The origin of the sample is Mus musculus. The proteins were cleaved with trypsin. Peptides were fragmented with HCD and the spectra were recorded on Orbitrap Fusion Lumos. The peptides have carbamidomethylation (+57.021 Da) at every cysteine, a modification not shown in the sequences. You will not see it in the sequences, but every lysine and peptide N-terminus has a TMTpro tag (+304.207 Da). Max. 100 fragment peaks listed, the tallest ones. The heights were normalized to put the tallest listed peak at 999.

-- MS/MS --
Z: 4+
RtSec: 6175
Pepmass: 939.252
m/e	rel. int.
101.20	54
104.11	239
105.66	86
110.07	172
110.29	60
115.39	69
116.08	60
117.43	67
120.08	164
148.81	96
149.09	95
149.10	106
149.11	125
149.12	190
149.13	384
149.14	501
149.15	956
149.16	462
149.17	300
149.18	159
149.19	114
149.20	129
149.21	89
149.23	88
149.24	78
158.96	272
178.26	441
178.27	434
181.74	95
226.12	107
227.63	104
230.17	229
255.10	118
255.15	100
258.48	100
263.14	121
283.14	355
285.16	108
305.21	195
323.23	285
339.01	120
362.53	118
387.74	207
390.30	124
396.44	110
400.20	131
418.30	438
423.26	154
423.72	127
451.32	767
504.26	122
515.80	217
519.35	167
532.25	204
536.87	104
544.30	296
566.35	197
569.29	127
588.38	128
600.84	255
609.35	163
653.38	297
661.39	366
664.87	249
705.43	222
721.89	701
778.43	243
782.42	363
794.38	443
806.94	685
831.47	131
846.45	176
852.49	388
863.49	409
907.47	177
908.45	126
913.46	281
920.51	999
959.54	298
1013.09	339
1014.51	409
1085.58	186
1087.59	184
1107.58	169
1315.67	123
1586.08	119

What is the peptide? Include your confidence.
FQEHLQLQNLGINPANIGFSTLTMESDK (prob. 0.99)

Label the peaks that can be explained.
| m/z | ion |
|---|---|
| 110.07 | immonium H |
| 120.08 | immonium F |
| 283.14 | internal NPA |
| 285.16 | internal NLG |
| 305.21 | tag ion |
| 423.72 | b4++ |
| 451.32 | y1+ |
| 544.30 | b6++ |
| 566.35 | y2+ |
| 600.84 | b7++ |
| 653.38 | y3+ |
| 664.87 | b8++ |
| 721.89 | b9++ |
| 778.43 | b10++ |
| 782.42 | y4+ |
| 806.94 | b11++ |
| 846.45 | b4+ |
| 863.49 | b12++ |
| 913.46 | y5+ |
| 920.51 | b13++ |
| 1014.51 | y6+ |
| 1087.59 | b6+ |
| 1315.67 | y9+ |